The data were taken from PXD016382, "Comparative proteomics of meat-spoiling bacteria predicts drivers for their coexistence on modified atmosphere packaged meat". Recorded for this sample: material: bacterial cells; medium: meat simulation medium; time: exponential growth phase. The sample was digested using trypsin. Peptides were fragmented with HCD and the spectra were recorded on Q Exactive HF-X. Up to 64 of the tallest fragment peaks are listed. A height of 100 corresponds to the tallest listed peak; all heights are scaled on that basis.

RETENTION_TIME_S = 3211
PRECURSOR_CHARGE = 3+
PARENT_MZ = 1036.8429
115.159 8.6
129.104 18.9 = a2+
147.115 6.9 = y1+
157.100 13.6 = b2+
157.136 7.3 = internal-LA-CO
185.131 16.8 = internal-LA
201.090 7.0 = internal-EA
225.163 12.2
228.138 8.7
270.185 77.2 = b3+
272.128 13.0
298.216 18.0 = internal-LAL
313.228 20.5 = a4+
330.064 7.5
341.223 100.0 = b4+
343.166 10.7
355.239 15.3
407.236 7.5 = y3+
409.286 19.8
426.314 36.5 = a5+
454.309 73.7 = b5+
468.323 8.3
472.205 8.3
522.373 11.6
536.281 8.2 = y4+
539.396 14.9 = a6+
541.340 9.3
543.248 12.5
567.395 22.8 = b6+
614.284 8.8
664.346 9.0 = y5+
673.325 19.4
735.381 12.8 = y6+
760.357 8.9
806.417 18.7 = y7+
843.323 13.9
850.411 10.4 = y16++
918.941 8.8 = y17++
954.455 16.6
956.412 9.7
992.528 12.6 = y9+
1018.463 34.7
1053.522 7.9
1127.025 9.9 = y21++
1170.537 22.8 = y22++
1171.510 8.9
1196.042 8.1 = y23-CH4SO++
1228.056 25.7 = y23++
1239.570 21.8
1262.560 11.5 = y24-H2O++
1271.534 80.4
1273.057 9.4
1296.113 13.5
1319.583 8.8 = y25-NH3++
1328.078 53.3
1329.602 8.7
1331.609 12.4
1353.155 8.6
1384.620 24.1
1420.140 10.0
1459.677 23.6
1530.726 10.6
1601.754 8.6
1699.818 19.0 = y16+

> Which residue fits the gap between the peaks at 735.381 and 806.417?
That is a gap of 71.036, so it matches alanine (A) (residue mass 71.037).

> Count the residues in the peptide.
Residue count: 30.

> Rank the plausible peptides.
GVLALLSDSSEAEHPGYTSSDSVAAQEM[Oxidation]LK (very strong)

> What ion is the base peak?
What appears at m/z 341.223 is b4+, namely the first 4 residues (GVLA), charge 1+.

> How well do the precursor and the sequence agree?
From the calculated m/z, 1036.8274, an error of +14.9 ppm follows.

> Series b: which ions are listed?
b2, b3, b4, b5 and b6.